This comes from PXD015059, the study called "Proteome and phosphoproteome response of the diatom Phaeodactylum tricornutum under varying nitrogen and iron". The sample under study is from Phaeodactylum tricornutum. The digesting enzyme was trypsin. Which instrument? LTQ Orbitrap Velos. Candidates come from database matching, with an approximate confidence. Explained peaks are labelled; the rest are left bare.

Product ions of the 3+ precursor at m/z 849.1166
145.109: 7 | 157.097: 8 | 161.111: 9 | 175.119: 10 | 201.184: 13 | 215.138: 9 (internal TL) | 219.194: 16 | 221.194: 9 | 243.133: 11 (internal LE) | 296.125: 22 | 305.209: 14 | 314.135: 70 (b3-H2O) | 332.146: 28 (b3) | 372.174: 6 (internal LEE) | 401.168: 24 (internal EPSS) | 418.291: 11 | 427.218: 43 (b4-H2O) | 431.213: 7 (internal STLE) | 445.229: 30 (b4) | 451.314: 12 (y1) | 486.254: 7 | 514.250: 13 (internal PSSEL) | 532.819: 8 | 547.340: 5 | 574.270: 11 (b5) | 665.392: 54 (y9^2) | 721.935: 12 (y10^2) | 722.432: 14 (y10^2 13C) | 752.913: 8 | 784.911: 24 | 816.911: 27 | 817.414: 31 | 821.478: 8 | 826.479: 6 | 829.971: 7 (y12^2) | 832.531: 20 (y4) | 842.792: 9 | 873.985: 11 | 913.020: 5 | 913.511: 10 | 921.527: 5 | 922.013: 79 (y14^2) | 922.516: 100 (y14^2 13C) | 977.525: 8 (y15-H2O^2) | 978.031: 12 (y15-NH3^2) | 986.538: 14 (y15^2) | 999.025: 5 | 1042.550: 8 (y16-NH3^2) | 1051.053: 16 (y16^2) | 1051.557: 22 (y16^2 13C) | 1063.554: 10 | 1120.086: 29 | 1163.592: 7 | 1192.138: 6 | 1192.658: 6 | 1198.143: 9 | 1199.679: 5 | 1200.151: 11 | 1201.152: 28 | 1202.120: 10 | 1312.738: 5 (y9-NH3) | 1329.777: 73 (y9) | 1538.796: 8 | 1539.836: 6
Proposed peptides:
#1 (+42.01)-TSTLEEPSSELPTAEVPQRK(+304.21), probability 0.90
Molecular formula: C102[13C]7H181N28[15N]O40
Calculated monoisotopic mass: 2544.3226 Da
Mass error: +2.1 ppm
Explained intensity: 63%
Cleavages seen: 9 of 19
Protein match: Uncharacterized protein (PTTT1_LOCUS14863, A0A8J9X232)
Neutral mass: 2544.328 Da
Residues the ladder does not order: T1-T3, P7-S8, S9-E10, P12-V16, P17-R19